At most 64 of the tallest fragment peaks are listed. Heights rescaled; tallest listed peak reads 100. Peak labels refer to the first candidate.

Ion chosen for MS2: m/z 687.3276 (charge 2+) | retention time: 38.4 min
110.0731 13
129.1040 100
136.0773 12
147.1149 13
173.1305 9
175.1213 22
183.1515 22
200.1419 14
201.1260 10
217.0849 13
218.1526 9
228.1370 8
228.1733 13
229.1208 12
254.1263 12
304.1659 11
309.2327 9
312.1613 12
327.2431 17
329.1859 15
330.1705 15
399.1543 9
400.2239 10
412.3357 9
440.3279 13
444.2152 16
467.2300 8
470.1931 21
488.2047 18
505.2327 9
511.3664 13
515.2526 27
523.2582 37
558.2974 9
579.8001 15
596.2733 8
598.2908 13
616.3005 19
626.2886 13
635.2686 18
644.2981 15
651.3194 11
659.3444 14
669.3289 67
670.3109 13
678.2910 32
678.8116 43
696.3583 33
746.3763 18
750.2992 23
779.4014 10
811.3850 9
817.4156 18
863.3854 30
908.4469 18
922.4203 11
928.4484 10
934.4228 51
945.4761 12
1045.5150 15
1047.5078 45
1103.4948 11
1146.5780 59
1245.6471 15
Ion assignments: 175.1213 [y1] | 696.3583 [y5] | 811.3850 [y6] | 1103.4948 [y8] | 678.2910 [b5] | 922.4203 [b7] | 254.1263 [b2-NH3] | 678.8116 [precursor-NH3++] | 136.0773 [imm. Y]
Best hit: NRYEDMIYNR, probability 99%
Mods: none
Calculated monoisotopic mass: 1372.6194 Da
Precursor error: +15.5 ppm
Intensity explained: 15%
Bond coverage: 5 of 9
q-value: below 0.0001
Order taken from the database: N1-R2, Y3-E4, M6-I7, Y8-N9
Probable co-eluting peptide: KVVLAIDSDEER (2+, m/z 687.38): 228.1733 [b2] | 304.1659 [y2] | 327.2431 [b3] | 440.3279 [b4] | 511.3664 [b5] | 635.2686 [y5] | 750.2992 [y6] | 863.3854 [y7] | 934.4228 [y8] | 1047.5078 [y9] | 1146.5780 [y10] | 1245.6471 [y11]

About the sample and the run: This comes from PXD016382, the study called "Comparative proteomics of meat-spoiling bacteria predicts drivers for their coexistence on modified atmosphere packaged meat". Recorded for this sample: material: bacterial cells; medium: meat simulation medium; time: exponential growth phase. Protease used: trypsin. Note that the data were acquired on Q Exactive HF-X with HCD fragmentation.